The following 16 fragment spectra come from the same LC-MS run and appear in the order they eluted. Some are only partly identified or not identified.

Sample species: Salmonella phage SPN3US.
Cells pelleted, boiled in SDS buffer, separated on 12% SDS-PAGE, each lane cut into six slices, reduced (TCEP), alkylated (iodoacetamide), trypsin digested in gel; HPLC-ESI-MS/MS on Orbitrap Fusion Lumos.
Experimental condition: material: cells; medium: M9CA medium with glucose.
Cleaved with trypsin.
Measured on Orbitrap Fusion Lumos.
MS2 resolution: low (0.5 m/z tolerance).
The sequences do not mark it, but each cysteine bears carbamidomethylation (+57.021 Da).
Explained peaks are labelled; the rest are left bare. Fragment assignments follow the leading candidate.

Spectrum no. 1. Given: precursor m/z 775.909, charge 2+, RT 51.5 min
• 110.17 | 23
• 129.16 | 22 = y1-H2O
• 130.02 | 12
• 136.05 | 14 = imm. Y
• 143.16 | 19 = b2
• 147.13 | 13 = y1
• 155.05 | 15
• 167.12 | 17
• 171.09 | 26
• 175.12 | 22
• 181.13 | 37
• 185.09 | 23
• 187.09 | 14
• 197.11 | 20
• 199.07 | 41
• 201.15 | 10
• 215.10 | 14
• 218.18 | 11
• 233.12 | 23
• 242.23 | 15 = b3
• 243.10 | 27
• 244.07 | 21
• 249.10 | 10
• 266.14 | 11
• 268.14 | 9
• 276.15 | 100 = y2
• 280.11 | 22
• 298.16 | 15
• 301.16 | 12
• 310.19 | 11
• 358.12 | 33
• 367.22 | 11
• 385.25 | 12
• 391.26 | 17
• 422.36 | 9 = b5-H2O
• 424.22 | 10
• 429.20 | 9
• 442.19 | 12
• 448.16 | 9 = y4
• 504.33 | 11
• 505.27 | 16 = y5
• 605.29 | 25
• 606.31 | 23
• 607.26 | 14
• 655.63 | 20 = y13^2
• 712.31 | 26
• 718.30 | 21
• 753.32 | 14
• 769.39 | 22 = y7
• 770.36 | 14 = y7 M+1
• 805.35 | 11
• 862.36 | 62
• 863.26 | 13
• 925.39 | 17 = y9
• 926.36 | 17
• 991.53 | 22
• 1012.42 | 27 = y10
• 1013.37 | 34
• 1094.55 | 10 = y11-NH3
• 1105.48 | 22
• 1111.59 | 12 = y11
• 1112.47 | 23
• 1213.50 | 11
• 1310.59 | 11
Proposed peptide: AAVPTVSGVYTGTAQ(deam)K (0.98)
Bond coverage: 10 of 15 | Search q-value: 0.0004

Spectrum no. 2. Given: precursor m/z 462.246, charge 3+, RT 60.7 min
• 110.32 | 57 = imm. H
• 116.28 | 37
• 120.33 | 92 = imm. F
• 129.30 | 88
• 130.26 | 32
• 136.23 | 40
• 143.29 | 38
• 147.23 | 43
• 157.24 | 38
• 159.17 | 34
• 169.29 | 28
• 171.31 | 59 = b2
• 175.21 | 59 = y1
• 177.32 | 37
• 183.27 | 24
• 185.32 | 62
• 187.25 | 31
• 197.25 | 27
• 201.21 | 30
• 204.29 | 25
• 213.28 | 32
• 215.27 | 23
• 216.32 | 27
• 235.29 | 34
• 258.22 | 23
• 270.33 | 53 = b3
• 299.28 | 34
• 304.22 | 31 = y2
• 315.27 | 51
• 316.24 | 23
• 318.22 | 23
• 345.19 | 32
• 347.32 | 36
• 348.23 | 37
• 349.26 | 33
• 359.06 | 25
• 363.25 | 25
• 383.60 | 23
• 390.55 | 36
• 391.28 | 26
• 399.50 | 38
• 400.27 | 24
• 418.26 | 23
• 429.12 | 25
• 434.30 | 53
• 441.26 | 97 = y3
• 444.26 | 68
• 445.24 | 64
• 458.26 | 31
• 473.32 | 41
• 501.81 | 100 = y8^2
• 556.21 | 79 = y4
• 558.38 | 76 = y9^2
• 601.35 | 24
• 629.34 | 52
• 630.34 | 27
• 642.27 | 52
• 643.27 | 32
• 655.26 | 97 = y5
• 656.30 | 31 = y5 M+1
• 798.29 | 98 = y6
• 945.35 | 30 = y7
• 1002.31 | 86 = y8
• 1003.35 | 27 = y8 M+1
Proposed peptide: LGVLGFE(me)VDHER (0.90)
Bond coverage: 10 of 11 | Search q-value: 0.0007

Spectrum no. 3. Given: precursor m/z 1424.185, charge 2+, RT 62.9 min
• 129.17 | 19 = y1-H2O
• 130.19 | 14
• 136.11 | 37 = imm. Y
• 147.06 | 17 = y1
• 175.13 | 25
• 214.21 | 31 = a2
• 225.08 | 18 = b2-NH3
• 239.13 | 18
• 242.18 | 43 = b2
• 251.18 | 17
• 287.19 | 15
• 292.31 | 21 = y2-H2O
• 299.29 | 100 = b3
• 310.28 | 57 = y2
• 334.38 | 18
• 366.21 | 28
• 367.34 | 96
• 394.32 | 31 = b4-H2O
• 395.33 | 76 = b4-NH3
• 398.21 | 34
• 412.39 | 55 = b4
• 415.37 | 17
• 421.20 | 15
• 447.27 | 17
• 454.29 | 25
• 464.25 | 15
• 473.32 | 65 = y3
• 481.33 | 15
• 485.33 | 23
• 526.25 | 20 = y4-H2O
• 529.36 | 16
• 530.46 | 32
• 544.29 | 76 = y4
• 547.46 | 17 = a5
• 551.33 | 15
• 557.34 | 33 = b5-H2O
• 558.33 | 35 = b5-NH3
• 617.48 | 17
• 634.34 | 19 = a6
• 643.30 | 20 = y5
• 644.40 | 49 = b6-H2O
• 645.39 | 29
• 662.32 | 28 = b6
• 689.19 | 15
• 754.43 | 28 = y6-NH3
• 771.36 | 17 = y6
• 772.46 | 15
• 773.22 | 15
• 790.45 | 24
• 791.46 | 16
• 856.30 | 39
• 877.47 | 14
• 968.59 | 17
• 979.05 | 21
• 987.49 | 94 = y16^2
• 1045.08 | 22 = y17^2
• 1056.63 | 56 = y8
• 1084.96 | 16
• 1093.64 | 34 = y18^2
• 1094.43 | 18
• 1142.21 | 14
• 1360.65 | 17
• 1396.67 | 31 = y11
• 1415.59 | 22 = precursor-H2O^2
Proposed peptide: QIGIYSPN(deam)GQQYTPQDREQVAYYK (0.90)
Bond coverage: 14 of 23 | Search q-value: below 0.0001

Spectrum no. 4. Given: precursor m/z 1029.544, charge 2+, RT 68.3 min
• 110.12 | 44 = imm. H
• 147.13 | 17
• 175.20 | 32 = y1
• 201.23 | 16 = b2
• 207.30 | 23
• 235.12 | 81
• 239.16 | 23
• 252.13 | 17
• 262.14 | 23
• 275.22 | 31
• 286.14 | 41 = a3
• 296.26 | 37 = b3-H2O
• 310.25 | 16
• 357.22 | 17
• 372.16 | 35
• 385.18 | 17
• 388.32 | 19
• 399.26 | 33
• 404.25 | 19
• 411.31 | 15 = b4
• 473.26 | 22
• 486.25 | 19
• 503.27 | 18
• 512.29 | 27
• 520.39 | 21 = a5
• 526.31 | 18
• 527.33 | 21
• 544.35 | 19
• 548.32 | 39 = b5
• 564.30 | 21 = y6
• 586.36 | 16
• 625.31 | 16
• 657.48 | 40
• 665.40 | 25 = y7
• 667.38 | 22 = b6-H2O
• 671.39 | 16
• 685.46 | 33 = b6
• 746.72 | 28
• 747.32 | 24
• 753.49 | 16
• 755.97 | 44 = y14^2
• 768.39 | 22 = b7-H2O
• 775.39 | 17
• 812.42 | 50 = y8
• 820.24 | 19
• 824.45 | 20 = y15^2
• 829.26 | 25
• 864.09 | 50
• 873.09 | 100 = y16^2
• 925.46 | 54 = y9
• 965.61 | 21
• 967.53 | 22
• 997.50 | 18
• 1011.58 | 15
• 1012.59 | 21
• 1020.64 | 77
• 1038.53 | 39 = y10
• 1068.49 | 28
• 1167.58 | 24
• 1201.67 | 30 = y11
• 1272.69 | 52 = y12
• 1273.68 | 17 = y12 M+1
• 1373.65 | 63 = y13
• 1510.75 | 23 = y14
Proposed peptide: LSLPHHTAYIIFTSGSTGR (0.99)
Bond coverage: 13 of 18 | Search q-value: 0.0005

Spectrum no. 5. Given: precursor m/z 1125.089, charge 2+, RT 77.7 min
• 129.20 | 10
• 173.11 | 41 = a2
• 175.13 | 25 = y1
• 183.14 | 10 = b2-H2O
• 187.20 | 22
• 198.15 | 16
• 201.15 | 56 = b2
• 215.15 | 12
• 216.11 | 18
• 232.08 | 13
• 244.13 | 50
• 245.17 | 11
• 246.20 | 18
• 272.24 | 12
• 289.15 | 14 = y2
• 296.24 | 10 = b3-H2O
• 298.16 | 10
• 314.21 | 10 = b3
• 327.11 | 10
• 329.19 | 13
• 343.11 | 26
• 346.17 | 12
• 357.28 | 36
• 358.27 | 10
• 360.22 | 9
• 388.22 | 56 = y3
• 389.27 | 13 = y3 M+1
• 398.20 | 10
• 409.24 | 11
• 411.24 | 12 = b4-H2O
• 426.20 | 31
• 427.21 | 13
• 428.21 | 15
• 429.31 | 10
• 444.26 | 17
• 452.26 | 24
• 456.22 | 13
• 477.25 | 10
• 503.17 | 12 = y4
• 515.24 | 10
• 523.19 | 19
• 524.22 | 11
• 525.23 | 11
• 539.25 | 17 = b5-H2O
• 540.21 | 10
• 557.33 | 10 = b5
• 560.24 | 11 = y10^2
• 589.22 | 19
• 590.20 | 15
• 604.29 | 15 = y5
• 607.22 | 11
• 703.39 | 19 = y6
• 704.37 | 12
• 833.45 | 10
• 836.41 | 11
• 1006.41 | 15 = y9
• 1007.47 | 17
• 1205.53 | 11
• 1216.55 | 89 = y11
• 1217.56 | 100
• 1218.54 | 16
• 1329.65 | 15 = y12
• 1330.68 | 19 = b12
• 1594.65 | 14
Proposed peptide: TVIN(deam)QVTYLPISSEVTDVNR (0.55); or TVINQ(deam)VTYLPISSEVTDVNR (0.35)

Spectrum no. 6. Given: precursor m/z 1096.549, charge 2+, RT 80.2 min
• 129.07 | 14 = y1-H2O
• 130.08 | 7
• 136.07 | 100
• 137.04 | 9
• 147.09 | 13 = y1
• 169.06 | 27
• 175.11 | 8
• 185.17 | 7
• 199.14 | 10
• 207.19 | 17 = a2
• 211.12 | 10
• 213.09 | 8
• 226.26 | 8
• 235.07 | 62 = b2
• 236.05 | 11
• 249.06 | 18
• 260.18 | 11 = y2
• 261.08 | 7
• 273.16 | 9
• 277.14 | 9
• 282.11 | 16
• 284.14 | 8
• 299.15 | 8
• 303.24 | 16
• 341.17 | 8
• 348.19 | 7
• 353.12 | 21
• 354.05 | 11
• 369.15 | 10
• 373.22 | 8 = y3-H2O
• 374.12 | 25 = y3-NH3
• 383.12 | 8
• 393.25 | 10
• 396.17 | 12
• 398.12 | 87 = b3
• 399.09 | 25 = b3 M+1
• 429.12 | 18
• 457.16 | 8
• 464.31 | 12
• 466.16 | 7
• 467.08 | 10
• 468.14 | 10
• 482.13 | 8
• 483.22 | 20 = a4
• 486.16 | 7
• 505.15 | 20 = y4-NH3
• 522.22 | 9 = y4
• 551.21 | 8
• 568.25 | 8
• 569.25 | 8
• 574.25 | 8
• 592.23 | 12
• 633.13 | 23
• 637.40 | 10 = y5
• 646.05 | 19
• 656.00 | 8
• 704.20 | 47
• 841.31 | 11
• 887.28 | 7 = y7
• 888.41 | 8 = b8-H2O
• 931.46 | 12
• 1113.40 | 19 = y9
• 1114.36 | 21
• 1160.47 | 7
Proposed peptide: YAYIPALNATPEHIDMMLK via the M+1 peak (0.55); or YAYIPALN(deam)ATPEHIDMMLK (0.45)

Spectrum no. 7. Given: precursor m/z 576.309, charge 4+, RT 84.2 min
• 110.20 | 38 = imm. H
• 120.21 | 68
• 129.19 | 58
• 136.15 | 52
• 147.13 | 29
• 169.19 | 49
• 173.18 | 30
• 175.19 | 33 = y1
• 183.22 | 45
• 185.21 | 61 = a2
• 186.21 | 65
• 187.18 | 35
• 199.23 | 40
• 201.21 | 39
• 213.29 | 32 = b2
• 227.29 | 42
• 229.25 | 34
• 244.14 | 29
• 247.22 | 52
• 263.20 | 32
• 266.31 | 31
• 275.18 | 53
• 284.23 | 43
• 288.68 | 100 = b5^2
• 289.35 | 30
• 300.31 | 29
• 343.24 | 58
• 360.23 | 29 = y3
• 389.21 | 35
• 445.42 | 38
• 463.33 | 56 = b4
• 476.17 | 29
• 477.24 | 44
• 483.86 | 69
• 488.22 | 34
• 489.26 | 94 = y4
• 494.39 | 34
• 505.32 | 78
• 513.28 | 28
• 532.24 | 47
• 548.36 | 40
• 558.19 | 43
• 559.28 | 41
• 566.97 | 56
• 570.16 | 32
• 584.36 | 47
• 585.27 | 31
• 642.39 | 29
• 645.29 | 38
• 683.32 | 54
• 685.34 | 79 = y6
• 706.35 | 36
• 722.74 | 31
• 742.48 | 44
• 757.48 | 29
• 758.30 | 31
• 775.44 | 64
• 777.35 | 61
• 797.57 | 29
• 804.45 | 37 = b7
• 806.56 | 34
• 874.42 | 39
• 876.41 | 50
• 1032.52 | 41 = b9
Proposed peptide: VLLHLIDIDPIDGSDPVENAR via the M+1 peak (0.99)
Bond coverage: 9 of 20 | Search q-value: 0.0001

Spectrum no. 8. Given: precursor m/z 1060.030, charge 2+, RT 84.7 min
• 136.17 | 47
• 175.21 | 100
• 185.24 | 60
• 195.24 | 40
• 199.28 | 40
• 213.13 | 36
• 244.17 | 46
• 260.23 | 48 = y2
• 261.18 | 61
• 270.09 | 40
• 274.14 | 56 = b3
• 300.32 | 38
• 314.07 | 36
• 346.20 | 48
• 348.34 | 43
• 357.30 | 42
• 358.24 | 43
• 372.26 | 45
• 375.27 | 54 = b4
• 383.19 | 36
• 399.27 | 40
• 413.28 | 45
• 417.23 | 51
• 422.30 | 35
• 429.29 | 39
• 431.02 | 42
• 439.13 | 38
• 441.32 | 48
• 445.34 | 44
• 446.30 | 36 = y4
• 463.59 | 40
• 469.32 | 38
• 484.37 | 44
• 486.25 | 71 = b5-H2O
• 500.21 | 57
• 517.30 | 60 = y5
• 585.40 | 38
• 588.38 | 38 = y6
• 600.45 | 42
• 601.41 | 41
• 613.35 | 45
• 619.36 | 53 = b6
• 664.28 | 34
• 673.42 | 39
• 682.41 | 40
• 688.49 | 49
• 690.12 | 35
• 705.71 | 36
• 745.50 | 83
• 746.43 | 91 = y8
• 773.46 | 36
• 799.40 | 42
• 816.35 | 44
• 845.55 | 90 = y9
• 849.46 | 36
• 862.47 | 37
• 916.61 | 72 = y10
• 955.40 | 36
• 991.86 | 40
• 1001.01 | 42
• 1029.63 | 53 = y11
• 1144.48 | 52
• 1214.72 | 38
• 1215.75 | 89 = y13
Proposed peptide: SGETEDATIADLAVGTAAGQ(deam)IK (0.95)
Bond coverage: 12 of 21 | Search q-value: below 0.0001

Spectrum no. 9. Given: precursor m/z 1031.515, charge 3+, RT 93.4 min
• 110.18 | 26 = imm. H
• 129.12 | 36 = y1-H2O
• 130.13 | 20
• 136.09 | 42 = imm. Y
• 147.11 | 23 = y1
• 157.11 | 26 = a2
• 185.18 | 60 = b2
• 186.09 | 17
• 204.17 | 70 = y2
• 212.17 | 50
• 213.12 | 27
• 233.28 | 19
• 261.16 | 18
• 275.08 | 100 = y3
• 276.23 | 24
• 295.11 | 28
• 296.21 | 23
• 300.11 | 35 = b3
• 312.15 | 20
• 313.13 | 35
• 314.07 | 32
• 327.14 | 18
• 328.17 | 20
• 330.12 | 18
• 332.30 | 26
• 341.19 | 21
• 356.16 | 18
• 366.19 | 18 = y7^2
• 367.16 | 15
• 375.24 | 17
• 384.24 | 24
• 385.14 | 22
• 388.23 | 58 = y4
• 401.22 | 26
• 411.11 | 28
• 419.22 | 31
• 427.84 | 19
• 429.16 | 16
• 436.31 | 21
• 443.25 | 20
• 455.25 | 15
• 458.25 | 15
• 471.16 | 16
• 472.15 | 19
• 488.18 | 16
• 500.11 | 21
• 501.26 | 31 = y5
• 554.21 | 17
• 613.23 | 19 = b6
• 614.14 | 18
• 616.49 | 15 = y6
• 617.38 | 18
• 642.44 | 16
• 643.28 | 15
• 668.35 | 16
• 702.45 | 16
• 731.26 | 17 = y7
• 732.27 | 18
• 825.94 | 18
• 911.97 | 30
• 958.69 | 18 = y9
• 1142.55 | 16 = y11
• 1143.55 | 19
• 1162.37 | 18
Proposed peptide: LADPN(deam)TASPYASYLQYGHIANIDDIIAGK (0.55); or LADPNTASPYASYLQ(deam)YGHIANIDDIIAGK (0.20)

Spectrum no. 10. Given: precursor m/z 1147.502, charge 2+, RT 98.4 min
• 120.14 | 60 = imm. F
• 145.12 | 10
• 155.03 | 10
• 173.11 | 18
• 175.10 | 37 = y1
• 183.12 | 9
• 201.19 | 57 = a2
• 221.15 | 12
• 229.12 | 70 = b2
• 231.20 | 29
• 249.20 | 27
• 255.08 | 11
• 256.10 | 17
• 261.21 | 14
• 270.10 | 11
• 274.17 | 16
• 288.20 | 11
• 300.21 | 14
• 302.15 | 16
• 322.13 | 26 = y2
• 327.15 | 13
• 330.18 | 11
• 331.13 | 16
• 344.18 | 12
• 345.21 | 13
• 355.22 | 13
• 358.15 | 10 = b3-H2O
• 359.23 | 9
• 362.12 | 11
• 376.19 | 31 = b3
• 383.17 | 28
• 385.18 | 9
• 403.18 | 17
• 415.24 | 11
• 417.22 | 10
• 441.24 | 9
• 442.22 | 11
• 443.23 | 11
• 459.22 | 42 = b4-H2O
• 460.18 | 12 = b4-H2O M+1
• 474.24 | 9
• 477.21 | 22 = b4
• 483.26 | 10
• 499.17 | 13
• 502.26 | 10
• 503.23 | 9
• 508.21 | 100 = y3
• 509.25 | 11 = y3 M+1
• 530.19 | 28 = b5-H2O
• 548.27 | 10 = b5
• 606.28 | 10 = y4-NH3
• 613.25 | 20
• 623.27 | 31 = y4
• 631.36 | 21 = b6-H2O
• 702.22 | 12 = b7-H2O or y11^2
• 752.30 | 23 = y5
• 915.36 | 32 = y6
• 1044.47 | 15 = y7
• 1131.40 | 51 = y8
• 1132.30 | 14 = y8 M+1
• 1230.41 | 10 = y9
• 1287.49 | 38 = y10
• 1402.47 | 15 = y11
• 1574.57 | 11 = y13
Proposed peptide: DLFTATAGDN(deam)GVSEYEDWFR (0.98)
Bond coverage: 16 of 19 | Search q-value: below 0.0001

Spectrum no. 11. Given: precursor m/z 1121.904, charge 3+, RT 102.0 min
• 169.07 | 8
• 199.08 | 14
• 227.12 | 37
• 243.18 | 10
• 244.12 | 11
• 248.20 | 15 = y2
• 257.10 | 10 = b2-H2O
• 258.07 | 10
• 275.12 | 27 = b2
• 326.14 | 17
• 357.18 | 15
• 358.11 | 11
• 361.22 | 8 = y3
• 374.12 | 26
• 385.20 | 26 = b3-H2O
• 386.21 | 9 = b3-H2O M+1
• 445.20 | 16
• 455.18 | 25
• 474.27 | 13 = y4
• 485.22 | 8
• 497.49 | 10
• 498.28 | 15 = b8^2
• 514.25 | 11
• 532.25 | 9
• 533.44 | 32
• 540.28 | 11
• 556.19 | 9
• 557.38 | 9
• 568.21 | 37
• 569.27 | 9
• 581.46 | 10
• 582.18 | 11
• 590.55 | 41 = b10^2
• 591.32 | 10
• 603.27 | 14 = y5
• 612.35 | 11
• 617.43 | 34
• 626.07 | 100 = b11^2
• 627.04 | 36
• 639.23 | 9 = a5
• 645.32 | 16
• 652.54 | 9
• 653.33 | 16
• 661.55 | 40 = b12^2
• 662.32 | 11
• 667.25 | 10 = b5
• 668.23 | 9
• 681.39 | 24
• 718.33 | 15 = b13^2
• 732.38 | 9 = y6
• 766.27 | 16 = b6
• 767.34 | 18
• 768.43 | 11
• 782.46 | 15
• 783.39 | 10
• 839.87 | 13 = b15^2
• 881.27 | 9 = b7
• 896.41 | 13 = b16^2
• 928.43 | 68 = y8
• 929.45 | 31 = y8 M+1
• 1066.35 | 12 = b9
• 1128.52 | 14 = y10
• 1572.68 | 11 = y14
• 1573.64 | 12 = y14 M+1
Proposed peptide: HHQTYVN(deam)NANAALENLPEFASLPVEELITK (0.45); or HHQ(deam)TYVNNANAALENLPEFASLPVEELITK (0.30); or HHQTYVNN(deam)ANAALENLPEFASLPVEELITK (0.15)

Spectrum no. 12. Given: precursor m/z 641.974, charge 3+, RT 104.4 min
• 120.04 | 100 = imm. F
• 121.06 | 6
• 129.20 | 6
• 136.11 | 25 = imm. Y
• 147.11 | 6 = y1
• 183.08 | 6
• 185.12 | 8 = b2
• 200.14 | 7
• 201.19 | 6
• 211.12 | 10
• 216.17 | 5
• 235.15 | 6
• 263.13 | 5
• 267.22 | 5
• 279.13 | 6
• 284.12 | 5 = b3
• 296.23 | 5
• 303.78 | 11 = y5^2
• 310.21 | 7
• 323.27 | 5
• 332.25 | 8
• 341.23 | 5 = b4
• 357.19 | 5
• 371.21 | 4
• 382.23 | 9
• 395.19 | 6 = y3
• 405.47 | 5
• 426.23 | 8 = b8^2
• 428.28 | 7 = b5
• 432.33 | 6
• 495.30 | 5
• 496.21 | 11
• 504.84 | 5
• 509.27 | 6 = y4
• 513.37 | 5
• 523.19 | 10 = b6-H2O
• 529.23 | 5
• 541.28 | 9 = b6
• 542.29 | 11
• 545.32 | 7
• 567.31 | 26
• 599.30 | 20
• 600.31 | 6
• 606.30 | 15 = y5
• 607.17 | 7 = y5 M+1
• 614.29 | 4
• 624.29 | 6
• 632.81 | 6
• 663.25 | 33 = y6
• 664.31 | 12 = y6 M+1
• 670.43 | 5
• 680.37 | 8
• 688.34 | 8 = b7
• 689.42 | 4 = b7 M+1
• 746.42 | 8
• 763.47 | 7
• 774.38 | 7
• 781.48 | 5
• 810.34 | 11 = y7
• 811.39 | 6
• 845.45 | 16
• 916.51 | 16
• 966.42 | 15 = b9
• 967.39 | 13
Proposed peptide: SPVGSIFYDFFGPNTM(ox)K via the M+1 peak (0.99)
Bond coverage: 14 of 16 | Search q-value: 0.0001

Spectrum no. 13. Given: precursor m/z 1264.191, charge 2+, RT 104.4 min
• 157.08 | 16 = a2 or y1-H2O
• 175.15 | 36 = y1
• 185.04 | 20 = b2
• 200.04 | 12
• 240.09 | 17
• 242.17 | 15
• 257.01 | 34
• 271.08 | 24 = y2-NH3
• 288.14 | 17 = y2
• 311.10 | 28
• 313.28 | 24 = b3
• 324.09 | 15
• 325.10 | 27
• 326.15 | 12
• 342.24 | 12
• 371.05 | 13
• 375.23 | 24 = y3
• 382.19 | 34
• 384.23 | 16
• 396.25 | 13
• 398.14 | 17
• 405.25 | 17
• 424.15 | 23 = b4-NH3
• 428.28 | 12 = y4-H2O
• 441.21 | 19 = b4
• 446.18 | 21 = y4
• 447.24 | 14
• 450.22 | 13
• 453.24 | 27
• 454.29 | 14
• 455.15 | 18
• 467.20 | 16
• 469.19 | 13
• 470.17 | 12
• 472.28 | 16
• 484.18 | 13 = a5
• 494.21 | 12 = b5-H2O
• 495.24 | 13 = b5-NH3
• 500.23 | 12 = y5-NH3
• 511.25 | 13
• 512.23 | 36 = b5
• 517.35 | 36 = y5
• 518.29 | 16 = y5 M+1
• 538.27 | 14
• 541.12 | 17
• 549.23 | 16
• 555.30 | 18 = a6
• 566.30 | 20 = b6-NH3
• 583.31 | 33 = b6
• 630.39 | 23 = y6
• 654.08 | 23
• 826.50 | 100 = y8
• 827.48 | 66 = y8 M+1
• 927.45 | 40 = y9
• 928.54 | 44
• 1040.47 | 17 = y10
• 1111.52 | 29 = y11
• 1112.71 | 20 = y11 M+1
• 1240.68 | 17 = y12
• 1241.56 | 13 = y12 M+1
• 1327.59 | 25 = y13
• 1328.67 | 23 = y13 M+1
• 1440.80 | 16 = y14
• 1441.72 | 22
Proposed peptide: ALQQAAAGEM(ox)VLSEALTPVLAASLR via the M+1 peak (0.99)
Bond coverage: 18 of 24 | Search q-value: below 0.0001

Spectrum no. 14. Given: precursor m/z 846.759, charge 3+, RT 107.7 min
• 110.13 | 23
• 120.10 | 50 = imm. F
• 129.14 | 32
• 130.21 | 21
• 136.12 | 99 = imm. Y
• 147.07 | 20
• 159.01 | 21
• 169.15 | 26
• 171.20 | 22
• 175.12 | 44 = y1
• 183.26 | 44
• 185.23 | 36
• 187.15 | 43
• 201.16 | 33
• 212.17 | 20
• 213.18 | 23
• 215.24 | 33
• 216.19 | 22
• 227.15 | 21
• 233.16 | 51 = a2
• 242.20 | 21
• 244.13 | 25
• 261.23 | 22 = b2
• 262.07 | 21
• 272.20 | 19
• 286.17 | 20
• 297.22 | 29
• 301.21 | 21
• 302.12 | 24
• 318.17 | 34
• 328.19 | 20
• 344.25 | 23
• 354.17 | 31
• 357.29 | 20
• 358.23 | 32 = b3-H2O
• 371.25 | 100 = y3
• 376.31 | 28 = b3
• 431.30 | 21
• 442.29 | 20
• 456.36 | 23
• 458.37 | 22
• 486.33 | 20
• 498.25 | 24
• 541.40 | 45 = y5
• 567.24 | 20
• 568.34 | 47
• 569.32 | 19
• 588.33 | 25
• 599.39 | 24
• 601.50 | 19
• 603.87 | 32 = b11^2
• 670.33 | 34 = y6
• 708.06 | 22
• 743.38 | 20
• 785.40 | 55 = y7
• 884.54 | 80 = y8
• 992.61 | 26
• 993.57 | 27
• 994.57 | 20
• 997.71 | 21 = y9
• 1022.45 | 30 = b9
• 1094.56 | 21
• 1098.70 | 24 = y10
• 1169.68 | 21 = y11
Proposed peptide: LFDW(diox)GGAENLAYATLVDEGIPVR (0.80)

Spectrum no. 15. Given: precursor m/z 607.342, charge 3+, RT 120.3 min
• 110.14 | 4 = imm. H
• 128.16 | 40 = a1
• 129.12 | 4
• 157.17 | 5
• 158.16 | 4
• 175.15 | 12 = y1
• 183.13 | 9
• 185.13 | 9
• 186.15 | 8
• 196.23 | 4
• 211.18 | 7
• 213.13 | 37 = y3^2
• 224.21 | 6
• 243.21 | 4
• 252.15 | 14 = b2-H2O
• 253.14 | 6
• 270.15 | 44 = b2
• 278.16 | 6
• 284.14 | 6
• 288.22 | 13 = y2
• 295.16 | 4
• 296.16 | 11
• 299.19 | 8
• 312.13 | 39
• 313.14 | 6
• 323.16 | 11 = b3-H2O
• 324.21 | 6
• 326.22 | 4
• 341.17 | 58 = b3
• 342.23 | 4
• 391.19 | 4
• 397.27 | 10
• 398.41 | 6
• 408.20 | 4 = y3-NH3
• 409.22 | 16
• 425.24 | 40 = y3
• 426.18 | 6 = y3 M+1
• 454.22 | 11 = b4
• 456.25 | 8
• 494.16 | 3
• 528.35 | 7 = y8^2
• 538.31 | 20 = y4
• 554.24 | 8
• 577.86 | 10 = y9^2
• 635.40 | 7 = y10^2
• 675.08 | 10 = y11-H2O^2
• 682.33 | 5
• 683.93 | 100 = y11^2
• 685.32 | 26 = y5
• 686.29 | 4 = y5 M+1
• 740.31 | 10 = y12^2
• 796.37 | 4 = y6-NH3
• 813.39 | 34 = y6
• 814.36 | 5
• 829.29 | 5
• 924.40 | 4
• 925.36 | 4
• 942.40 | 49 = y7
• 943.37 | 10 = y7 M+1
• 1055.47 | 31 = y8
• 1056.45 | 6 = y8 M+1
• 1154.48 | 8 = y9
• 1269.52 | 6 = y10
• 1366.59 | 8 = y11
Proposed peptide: (ac)-LNALPDVLEQFIHLR (0.65)

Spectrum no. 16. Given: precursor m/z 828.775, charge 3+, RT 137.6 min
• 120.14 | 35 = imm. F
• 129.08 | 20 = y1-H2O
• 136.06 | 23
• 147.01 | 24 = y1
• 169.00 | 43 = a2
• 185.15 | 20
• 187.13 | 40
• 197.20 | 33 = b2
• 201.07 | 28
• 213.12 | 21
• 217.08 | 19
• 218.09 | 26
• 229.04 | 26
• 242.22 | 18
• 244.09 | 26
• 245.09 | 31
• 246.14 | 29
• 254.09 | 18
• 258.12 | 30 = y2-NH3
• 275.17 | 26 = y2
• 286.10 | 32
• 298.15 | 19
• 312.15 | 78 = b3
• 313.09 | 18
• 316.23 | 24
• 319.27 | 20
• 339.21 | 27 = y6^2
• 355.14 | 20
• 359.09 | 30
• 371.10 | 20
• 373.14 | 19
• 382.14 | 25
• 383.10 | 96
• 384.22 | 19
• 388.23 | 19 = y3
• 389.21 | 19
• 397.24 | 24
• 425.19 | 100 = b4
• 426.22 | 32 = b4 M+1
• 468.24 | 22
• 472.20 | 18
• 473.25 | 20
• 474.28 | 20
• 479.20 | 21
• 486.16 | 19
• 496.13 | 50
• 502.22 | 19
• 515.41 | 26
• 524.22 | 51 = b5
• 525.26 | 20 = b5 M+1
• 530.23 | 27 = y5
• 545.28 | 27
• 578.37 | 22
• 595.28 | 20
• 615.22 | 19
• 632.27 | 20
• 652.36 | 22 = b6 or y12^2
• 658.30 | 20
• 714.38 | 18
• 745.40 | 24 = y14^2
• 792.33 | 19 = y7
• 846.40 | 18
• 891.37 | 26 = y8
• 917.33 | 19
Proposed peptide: (+26)-AVDLVQPFVEGLADIVDM(ox)AAIQK (0.90)
Bond coverage: 12 of 22 | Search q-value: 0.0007